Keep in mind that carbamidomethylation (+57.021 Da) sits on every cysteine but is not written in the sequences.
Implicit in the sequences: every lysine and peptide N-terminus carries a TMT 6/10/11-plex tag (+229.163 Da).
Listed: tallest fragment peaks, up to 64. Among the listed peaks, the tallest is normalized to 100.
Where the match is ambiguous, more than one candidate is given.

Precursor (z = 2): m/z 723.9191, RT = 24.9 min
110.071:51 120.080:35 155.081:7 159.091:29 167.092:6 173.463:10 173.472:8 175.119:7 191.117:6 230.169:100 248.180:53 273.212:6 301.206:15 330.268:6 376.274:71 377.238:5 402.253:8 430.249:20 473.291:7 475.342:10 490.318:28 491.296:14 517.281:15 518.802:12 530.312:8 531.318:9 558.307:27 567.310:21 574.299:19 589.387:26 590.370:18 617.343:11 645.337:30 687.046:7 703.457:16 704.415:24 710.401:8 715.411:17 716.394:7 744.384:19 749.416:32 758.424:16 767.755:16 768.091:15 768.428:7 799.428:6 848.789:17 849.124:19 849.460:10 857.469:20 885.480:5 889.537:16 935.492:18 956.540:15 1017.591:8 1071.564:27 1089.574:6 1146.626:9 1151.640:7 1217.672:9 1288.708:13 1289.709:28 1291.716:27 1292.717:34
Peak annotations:
mz,ion
376.27,y1+ +K
491.30,y2+ +D
590.37,y3+ +V
703.46,y4+ +L
889.54,y5+ +W
1017.59,y6+ +Q
1146.63,y7+ +E
301.21,b1+ +A
430.25,b2+ +E
558.31,b3+ +Q
744.38,b4+ +W
857.47,b5+ +L
956.54,b6+ +V
1071.56,b7+ +D
473.29,y2-H2O+
273.21,a1+
402.25,a2+
530.31,a3+
716.39,a4+
715.41,parent-NH3++
159.09,W immonium
230.17,intact tag
Best candidate: AEQWLVDK
Assignment confidence: confident
Mods: only the fixed ones; Mass error: -3.3 ppm; Explained intensity: 41%; Cleavages seen: 7 of 7; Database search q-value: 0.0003; From protein: Alanine--tRNA ligase (ALA1, G0SF58); Residues: 1092-1099; Taxon: Chaetomium thermophilum

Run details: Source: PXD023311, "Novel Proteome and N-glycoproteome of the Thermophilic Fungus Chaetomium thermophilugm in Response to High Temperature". The biological material was derived from Thermochaetoides thermophila. Proteins were subjected to digestion with trypsin. MS/MS on Q Exactive Plus, fragmentation by HCD.